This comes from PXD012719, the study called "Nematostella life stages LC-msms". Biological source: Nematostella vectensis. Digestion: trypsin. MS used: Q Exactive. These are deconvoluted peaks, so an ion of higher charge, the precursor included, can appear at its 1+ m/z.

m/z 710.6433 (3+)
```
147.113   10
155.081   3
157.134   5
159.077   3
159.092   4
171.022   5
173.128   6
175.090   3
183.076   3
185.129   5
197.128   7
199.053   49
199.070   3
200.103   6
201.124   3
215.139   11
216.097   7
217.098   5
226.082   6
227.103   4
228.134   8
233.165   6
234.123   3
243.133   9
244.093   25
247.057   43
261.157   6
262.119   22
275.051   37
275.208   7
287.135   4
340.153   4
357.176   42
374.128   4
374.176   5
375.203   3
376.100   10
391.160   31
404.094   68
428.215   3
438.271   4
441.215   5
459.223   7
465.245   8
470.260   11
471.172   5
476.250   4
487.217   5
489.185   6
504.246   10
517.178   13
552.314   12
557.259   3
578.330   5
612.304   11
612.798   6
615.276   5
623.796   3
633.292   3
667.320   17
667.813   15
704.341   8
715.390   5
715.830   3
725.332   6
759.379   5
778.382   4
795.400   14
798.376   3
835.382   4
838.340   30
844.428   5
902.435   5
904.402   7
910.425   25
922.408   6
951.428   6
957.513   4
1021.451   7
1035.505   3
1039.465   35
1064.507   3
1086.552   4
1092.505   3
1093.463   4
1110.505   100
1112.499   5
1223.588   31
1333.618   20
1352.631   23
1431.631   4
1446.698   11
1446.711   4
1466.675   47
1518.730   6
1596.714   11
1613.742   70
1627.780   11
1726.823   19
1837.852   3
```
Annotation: 147.113: y(1) +K, 275.208: y(2) +K, 438.271: y(3) +Y, 552.314: y(4) +N, 795.400: y(6) +QD, 910.425: y(7) +D, 1039.465: y(8) +E, 1110.505: y(9) +A, 1223.588: y(10) +I, 1352.631: y(11) +E, 1466.675: y(12) +N, 1613.742: y(13) +F, 1726.823: y(14) +L, 275.051: b(2) +C(pyrocam)M, 404.094: b(3) +E, 517.178: b(4) +L, 1021.451: y(8)-18, 667.813: y(11)-18^2, 725.332: y(12)-17^2, 1596.714: y(13)-17, 798.376: y(13)-18^2, 1837.852: y(15)-18, 247.057: a(2), 376.100: a(3), 489.185: a(4), 157.134: internal-IA-28, 185.129: internal-IA, 215.139: internal-EL-28, 216.097: internal-NE-28, 226.082: internal-NE-18, 233.165: internal-LF-28, 234.123: internal-FN-28, 243.133: internal-EL, 244.093: internal-NE, 261.157: internal-LF, 262.119: internal-FN, 357.176: internal-NEI, 374.176: internal-MEL, 375.203: internal-LFN, 391.160: internal-FNE, 428.215: internal-NEIA, 504.246: internal-ELFN
Candidates, best first:
#1 C(pyrocam)MELFNEIAEDQDNYKK - fair, 75%
Precursor neutral mass: 2128.908 Da